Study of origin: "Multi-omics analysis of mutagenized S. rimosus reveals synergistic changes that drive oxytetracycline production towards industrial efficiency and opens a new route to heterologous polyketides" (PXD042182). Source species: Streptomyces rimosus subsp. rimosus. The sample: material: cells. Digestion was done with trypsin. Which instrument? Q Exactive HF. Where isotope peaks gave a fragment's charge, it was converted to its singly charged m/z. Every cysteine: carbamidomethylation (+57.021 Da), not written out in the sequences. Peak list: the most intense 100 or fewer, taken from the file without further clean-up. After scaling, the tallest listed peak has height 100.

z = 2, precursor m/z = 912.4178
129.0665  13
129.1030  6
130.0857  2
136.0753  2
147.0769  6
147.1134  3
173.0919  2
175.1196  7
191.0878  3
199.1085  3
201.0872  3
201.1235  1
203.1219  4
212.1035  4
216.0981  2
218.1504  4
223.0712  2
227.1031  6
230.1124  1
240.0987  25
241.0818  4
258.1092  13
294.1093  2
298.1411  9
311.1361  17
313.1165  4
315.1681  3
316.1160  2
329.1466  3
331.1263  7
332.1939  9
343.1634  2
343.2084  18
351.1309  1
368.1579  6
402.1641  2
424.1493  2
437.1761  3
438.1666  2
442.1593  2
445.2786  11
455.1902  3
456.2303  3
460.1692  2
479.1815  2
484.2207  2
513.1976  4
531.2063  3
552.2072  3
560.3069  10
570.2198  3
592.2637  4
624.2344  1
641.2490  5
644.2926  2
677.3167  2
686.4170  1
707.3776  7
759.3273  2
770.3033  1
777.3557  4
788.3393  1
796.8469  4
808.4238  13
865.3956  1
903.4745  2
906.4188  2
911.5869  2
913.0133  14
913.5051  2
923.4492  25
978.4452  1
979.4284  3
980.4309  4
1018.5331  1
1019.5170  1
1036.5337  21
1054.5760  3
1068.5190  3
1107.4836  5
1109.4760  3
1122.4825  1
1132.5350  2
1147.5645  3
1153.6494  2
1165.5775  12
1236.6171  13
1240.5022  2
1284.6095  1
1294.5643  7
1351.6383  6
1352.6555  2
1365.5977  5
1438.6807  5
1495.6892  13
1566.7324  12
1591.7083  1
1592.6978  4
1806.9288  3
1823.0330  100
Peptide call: EQAGSDAEIDTFDLNAK
Probability correct: 99%
Monoisotopic mass: 1822.8221 Da
Error: -0.6 ppm
Intensity explained: 50%
Taxon: Streptomyces rimosus
Order not shown by the fragments: E1-Q2
Assignments:
* 129.0665 = int(AG)
* 129.1030 = y1-H2O
* 130.0857 = y1-NH3
* 147.1134 = y1
* 173.0919 = int(AE-CO)
* 201.0872 = int(AE)
* 201.1235 = y2-NH3
* 216.0981 = int(AGS)
* 218.1504 = y2
* 230.1124 = a2
* 240.0987 = b2-H2O
* 241.0818 = b2-NH3
* 258.1092 = b2
* 311.1361 = b3-H2O
* 315.1681 = y3-NH3
* 316.1160 = int(DAE)
* 329.1466 = b3
* 331.1263 = int(AGSD)
* 332.1939 = y3
* 343.1634 = int(DLN)
* 368.1579 = b4-H2O
* 445.2786 = y4
* 455.1902 = b5-H2O
* 479.1815 = int(DTFD)
* 560.3069 = y5
* 570.2198 = b6-H2O
* 641.2490 = b7-H2O
* 707.3776 = y6
* 770.3033 = b8-H2O
* 808.4238 = y7
* 906.4188 = y8-NH3
* 923.4492 = y8
* 1018.5331 = y9-H2O
* 1019.5170 = y9-NH3
* 1036.5337 = y9
* 1147.5645 = y10-H2O
* 1165.5775 = y10
* 1236.6171 = y11
* 1351.6383 = y12
* 1438.6807 = y13
* 1495.6892 = y14
* 1566.7324 = y15